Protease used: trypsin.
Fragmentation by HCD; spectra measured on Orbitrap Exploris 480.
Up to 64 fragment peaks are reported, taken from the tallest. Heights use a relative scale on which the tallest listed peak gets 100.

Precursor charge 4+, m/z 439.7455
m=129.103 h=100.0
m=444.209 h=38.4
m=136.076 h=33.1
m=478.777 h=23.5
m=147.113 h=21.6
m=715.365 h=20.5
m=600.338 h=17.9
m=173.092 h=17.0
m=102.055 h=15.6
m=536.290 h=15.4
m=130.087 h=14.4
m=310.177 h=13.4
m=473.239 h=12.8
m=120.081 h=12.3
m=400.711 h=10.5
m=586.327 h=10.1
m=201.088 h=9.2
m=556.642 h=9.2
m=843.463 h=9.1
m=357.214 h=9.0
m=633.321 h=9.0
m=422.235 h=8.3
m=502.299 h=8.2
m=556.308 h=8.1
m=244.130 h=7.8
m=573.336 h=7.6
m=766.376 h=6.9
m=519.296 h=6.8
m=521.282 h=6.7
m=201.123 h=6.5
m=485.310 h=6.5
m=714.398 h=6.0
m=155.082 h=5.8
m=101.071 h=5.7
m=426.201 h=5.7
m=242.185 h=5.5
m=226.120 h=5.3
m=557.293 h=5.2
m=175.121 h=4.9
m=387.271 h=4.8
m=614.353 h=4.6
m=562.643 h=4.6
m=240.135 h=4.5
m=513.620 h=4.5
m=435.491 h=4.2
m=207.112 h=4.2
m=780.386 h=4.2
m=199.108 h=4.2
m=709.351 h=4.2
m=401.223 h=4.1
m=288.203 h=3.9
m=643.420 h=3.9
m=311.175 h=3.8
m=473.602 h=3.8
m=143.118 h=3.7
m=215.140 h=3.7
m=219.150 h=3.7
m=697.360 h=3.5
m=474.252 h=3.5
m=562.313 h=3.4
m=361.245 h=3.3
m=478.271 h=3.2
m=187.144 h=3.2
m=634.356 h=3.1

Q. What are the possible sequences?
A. AEKDLKDIKELYYK (99%)

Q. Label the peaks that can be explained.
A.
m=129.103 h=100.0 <y1-H2O>
m=444.209 h=38.4 <b4>
m=136.076 h=33.1 <immonium Y>
m=478.777 h=23.5 <y7^2>
m=147.113 h=21.6 <y1>
m=715.365 h=20.5 <y5>
m=600.338 h=17.9 <y9^2>
m=173.092 h=17.0 <a2>
m=102.055 h=15.6 <immonium E>
m=536.290 h=15.4 <y8^2>
m=130.087 h=14.4 <y1-NH3>
m=310.177 h=13.4 <y2>
m=473.239 h=12.8 <y3>
m=120.081 h=12.3 <?>
m=400.711 h=10.5 <b7^2>
m=586.327 h=10.1 <y4>
m=201.088 h=9.2 <b2>
m=556.642 h=9.2 <?>
m=843.463 h=9.1 <y6>
m=357.214 h=9.0 <internal KDL>
m=633.321 h=9.0 <?>
m=422.235 h=8.3 <y6^2>
m=502.299 h=8.2 <?>
m=556.308 h=8.1 <?>
m=244.130 h=7.8 <internal KD>
m=573.336 h=7.6 <?>
m=766.376 h=6.9 <?>
m=519.296 h=6.8 <y12^3>
m=521.282 h=6.7 <?>
m=201.123 h=6.5 <?>
m=485.310 h=6.5 <internal KDLK>
m=714.398 h=6.0 <y11^2>
m=155.082 h=5.8 <?>
m=101.071 h=5.7 <?>
m=426.201 h=5.7 <b4-H2O>
m=242.185 h=5.5 <internal LK>
m=226.120 h=5.3 <?>
m=557.293 h=5.2 <b5>
m=175.121 h=4.9 <?>
m=387.271 h=4.8 <?>
m=614.353 h=4.6 <?>
m=562.643 h=4.6 <y13^3 M+1>
m=240.135 h=4.5 <?>
m=513.620 h=4.5 <?>
m=435.491 h=4.2 <p-NH3^4>
m=207.112 h=4.2 <?>
m=780.386 h=4.2 <?>
m=199.108 h=4.2 <?>
m=709.351 h=4.2 <?>
m=401.223 h=4.1 <?>
m=288.203 h=3.9 <?>
m=643.420 h=3.9 <?>
m=311.175 h=3.8 <b3-H2O>
m=473.602 h=3.8 <?>
m=143.118 h=3.7 <?>
m=215.140 h=3.7 <?>
m=219.150 h=3.7 <?>
m=697.360 h=3.5 <y5-H2O>
m=474.252 h=3.5 <?>
m=562.313 h=3.4 <y13^3>
m=361.245 h=3.3 <?>
m=478.271 h=3.2 <?>
m=187.144 h=3.2 <?>
m=634.356 h=3.1 <?>

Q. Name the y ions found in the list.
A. y1, y2, y3, y4, y5, y6, y7, y8, y9, y11, y12 and y13.

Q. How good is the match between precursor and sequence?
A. The mass error is +4.2 ppm, as the calculated m/z is 439.7436.

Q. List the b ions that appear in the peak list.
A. b2, b4, b5 and b7.

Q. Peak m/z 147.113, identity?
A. m/z 147.113 is assigned as y1, that is, the last residue (K), charge 1+.